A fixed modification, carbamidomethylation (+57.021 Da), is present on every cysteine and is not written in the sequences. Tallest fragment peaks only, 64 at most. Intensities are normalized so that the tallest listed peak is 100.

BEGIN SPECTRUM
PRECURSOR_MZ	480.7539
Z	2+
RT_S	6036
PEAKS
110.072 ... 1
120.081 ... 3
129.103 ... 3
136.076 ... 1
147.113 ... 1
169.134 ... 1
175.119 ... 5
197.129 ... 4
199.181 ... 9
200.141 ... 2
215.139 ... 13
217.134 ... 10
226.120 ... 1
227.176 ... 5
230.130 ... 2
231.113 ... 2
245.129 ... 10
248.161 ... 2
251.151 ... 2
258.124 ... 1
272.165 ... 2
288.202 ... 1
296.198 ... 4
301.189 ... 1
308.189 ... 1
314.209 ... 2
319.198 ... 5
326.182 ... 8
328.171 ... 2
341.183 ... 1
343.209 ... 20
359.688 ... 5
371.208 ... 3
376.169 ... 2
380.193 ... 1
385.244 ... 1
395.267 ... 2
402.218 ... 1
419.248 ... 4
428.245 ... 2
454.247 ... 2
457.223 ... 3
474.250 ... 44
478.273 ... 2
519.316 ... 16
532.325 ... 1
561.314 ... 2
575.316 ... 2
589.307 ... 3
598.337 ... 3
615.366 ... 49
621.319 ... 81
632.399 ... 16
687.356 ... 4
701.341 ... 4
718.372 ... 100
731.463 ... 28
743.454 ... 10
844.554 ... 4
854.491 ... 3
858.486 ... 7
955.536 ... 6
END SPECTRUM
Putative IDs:
1. EIPFMPAR, probability 99%
Modifications: none
Elemental formula: C44H69N11O11S
Monoisotopic mass: 959.4899 Da
Precursor error: +3.5 ppm
Intensity explained: 57%
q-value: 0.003
Protein: aconitate hydratase (BN1205_067770, B9Q836)
Position in protein: 230-237
Protein's organism: Toxoplasma gondii
Neutral mass: 959.493 Da
Order not fixed by the main ion series: E1-I2, P6-A7
Matched peaks:
- 718.372: y6
- 621.319: y5
- 474.250: y4
- 343.209: y3
- 215.139: a2
- 217.134: int. PF-28
- 245.129: int. PF
- 326.182: y3-17
- 175.119: y1
- 359.688: y6^2+
- 701.341: y6-17
- 120.081: imm. F
- 457.223: y4-17
- 376.169: int. PFM

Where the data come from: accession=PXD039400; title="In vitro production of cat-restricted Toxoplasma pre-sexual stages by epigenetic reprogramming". The study covers Homo sapiens and Toxoplasma gondii RH. Experimental condition: strain: RH AP2XII-1 mAID / AP2XI-2 mAID; material: infected human foreskin fibroblast cells; genotype: AP2XII-1 and AP2XI-2 conditional double knockdown (auxin-inducible degron); treatment: indole-3-acetic acid (AP2 depletion); time: 48 h; medium: DMEM with 10% fetal bovine serum. Proteins were proteolysed with trypsin. Instrument of acquisition: Q Exactive HF.